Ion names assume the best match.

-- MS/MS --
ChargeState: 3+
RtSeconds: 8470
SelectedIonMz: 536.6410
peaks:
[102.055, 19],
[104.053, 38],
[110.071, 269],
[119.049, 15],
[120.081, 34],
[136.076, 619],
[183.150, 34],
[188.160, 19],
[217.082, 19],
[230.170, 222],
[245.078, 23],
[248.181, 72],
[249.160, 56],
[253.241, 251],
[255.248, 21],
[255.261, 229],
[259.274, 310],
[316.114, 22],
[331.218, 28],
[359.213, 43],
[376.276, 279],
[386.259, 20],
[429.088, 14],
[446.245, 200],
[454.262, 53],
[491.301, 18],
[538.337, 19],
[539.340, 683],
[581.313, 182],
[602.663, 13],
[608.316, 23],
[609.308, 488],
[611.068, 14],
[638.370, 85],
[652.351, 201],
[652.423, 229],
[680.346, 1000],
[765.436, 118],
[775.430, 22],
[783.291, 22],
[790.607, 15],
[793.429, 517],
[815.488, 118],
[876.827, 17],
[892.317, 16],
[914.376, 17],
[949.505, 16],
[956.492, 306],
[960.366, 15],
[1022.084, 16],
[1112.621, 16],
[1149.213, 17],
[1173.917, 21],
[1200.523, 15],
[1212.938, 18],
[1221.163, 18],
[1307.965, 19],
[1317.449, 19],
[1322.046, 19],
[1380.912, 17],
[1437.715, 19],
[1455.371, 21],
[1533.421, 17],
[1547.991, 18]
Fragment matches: 376.28: y1 +K(+229.16); 539.34: y2 +Y; 652.42: y3 +I; 815.49: y4 +Y; 359.21: b1 +(+229.16)-E; 446.25: b2 +S; 609.31: b3 +Y; 680.35: b4 +A; 793.43: b5 +I; 956.49: b6 +Y; 331.22: a1; 581.31: a3; 652.35: a4; 765.44: a5; 102.06: Imm-E; 136.08: Imm-Y; 230.17: tag ion
Shortlist:
1. (+229.16)-ESYAIYIYK(+229.16) (0.99)
PTMs: a TMT 6/10/11-plex tag on the N-terminus and a TMT 6/10/11-plex tag on K9
Calculated mass: 1606.9012 Da
Precursor mass error: -0.0 ppm
Matched intensity: 72%
Organism: Mytilus galloprovincialis

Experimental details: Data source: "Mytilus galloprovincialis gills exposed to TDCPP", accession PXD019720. Biological source: Mytilus galloprovincialis. Sample conditions: run type: fraction series; material: gills; mixed conditions: control, solvent control (acetone) and TDCPP 10 µg/L at 7 and 28 days; extract: high pH reversed-phase peptide fraction; fraction: fraction 7. The sample was digested using trypsin. Spectra were acquired on LTQ Orbitrap Elite.